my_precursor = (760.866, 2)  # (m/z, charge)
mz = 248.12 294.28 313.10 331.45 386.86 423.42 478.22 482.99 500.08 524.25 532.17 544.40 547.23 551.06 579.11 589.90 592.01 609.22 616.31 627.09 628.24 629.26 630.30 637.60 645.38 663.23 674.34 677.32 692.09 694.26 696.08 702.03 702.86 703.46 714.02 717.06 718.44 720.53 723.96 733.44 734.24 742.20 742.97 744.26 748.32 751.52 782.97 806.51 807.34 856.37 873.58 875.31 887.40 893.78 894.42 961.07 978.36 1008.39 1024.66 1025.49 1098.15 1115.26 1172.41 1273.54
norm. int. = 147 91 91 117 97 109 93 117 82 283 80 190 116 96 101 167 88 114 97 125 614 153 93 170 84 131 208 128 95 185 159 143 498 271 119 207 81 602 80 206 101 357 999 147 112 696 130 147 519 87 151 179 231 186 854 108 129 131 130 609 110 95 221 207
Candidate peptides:
* C(+57.02)STFMSSPVTELR(+6.02): almost certain
Formula: C57[13C]6H103N17O22S2
Theoretical neutral mass: 1519.7106 Da
Intensity explained: 40%
Species: Mus musculus
Precursor neutral mass: 1519.717 Da
Peak annotations: b2 = 248.12; y2 = 294.28; y4 = 524.25; b5-H2O = 609.22; b5 = 627.09; y11-H2O^2 = 628.24; b6-H2O = 696.08; y6 = 720.53; parent-H2O^2 = 751.52; y7 = 807.34; y8 = 894.42; y9 = 1025.49; y10 = 1172.41; y11 = 1273.54

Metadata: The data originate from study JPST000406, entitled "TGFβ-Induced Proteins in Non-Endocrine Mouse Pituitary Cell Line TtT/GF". The sample was taken from Mus musculus. Recorded for this sample: strain: TtT/GF; material: cultured cells; silac mix: vehicle (light) and SB431542 TGFβ receptor I inhibitor (heavy); fraction: fraction 8. The enzyme used for digestion was trypsin. Instrument = LTQ Orbitrap. Fragment m/z values are accurate only to about 0.5.